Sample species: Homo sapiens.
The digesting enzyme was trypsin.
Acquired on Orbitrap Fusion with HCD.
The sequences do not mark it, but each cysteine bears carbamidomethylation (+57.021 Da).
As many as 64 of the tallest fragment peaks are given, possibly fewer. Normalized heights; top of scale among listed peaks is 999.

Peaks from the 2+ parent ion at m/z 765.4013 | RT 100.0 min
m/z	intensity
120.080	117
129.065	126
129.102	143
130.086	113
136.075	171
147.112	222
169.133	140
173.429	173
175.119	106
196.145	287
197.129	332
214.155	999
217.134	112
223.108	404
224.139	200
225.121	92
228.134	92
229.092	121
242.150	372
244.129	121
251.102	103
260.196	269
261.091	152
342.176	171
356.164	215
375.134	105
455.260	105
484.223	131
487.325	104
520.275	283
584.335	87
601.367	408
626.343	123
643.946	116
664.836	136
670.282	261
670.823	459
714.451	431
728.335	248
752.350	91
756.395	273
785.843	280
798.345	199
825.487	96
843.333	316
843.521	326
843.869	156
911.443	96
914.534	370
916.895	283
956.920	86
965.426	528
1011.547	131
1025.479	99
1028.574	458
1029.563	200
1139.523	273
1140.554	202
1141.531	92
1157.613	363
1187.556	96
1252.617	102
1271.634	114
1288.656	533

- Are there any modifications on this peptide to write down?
  No modification to report.

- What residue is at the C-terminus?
  The residue is lysine (K).

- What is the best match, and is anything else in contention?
  1. QIMENAEINNIIK - very strong, 99%

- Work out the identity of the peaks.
  214.155 (a2); 1288.656 (y11); 1028.574 (y9); 714.451 (y6); 601.367 (y5); 242.150 (b2); 914.534 (y8); 1157.613 (y10); 1139.523 (b10-H2O); 756.395 (p-H2O++); 260.196 (y2); 670.282 (b6-NH3); 147.112 (y1); 356.164 (b3-NH3); 224.139 (b2-H2O); 798.345 (b7-H2O); 342.176 (internal INN); 261.091 (internal ME); 129.102 (y1-H2O); 484.223 (b4-H2O); 1011.547 (y9-NH3); 229.092 (internal NN); 1271.634 (y11-NH3); 130.086 (y1-NH3); 375.134 (internal MEN); 455.260 (internal INNI); 487.325 (y4); 1025.479 (b9-H2O); 825.487 (y7-H2O); 225.121 (b2-NH3); 228.134 (internal IN); 584.335 (y5-NH3)